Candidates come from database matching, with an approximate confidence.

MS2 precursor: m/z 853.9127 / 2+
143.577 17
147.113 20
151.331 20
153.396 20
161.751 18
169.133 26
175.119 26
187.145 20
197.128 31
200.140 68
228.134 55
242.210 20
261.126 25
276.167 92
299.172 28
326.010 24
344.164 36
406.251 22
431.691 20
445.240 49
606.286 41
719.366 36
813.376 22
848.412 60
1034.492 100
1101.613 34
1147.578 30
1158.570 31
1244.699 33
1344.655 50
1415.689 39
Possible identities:
* NLAGGM(ox)IWELSQDTR (prob. 0.99)
Modifications: oxidation on M6; Calculated mass: 1705.8094 Da; Explained intensity: 58%; Bonds covered: 9 of 14; Neutral mass: 1705.811 Da; Residues whose order the peaks leave open: N1-L2, G4-M6, S11-D13
Explained peaks:
175.119 y1
200.140 a2
228.134 b2
261.126 int(M(ox)I)
276.167 y2
299.172 b3
606.286 y5
719.366 y6
848.412 y7
1034.492 y8
1147.578 y9
1344.655 y12-CH4SO
1415.689 y13-CH4SO

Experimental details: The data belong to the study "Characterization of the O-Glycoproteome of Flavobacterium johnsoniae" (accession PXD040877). The sample material stems from Flavobacterium johnsoniae UW101. Sample details: strain: UW101; extract: SDS-PAGE gel bands, trypsin digest. The enzyme used for digestion was trypsin. MS used: Orbitrap Fusion Lumos.